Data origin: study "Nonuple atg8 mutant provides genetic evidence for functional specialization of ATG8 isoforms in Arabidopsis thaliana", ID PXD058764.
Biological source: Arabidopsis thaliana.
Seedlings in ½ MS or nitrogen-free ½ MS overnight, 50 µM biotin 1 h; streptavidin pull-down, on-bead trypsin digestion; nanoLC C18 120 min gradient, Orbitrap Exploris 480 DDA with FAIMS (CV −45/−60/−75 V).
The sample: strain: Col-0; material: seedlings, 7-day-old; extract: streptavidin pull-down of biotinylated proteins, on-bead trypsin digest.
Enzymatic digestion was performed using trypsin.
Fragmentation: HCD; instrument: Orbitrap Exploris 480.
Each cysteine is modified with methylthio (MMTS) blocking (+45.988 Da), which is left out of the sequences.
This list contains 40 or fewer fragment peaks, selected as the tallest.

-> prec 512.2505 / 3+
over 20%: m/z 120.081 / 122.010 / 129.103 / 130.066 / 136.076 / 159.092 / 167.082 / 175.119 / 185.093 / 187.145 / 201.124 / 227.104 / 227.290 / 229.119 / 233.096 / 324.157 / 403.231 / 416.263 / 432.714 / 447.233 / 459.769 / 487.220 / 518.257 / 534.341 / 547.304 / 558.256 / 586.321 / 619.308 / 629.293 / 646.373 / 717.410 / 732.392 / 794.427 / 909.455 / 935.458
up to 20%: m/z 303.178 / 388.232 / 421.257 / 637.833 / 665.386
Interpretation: EMPPEYAAVMIQR (very strong)
Mods: none
Formula: C67H107N17O20S2
Explained intensity: 42%
Cleavages seen: 7 of 12
Observed mass: 1533.730 Da
Residues whose order the peaks leave open: E1-M2, P3-A7
Ions assigned:
547.30 y4+
136.08 Imm-Y
175.12 y1+
646.37 y5+
416.26 y3+
717.41 y6+
629.29 int PPEYAA
324.16 int PPE
233.10 a2+
558.26 int PPEYA
487.22 int PPEY
303.18 y2+
637.83 y11++